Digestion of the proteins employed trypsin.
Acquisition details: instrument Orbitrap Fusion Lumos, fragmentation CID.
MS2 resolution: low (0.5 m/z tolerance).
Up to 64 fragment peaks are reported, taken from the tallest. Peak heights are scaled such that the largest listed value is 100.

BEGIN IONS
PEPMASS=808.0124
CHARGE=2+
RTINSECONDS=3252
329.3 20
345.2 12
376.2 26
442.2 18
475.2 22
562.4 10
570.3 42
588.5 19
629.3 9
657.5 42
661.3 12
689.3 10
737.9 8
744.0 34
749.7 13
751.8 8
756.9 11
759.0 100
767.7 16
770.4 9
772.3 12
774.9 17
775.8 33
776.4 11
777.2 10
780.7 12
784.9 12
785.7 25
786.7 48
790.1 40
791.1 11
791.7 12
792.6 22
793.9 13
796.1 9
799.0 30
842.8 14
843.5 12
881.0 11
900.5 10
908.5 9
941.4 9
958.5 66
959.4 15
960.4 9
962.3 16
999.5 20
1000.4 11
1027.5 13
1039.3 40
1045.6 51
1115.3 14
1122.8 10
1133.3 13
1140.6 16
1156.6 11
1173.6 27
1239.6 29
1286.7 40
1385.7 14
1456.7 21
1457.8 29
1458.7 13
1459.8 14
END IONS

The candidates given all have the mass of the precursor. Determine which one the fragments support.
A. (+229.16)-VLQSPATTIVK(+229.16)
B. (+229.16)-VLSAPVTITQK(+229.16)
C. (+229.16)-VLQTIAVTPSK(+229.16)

Selected: A, (+229.16)-VLQSPATTIVK(+229.16). b and y ions with a match: 16 for A, 7 for B and 10 for C.

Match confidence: secure, 99%
Peaks accounted for: 376.2 is y(1), 475.2 is y(2), 588.5 is y(3), 689.3 is y(4), 790.1 is y(5), 958.5 is y(7), 1045.6 is y(8), 1173.6 is y(9), 1286.7 is y(10), 329.3 is b(1), 442.2 is b(2), 570.3 is b(3), 657.5 is b(4), 1027.5 is b(8), 1140.6 is b(9), 1239.6 is b(10), 843.5 is y(6)-18, 1156.6 is y(9)-17, 908.5 is b(7)-18, 629.3 is a(4), 799.0 is p-18^2, 791.1 is y(5)+i, 959.4 is y(7)+i